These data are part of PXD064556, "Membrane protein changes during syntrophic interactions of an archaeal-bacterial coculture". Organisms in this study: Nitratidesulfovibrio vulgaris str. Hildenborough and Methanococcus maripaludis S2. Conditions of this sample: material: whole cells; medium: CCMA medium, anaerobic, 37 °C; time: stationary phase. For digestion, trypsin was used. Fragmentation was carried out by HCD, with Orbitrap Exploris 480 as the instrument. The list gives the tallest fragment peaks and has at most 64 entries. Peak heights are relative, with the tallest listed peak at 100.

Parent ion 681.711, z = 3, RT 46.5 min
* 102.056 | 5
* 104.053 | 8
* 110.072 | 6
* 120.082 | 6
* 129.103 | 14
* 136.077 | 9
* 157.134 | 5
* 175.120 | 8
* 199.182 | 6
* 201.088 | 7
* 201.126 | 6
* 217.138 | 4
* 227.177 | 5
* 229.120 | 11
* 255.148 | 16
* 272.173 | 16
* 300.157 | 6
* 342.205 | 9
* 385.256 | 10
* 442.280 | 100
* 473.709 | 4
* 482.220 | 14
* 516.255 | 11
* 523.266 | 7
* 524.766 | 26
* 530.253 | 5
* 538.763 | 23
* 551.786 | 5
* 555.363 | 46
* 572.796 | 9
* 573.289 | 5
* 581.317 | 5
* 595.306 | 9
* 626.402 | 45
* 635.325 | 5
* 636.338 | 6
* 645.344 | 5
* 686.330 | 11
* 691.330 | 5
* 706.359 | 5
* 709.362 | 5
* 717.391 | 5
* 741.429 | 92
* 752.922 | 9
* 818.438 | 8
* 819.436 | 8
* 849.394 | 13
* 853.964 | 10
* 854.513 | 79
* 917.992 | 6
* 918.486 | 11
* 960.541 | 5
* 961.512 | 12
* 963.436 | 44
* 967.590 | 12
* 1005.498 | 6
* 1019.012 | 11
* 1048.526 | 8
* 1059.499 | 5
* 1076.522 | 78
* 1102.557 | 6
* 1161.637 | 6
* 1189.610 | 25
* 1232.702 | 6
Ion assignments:
442.28  y4
741.43  y7
854.51  y8
1076.52  b9
555.36  y5
626.40  y6
963.44  b8
1189.61  b10
538.76  b9^2
272.17  y2
255.15  y2-17
482.22  b8^2
849.39  b7
967.59  y9
686.33  b6
229.12  internal LD
385.26  y3
595.31  b10^2
342.21  internal LLD
136.08  imm. Y
175.12  y1
1048.53  a9
523.27  b5
199.18  internal LL-28
300.16  internal LDA
110.07  imm. H
201.13  internal LD-28
709.36  b12^2
1059.50  b9-17
227.18  internal LL
530.25  b9-17^2
473.71  b8-17^2
Top hit: ASNIHYYNLLLDALGLPR
Probability: 99%
Also possible: none
Modified residues: none
Theoretical neutral mass: 2042.0949 Da
Backbone bonds with an ion: 13 of 17
From protein: phosphoglycolate phosphatase (DVU_1371, Q72CB2)
Position in protein: 32-49
Order not shown by the fragments: A1-H5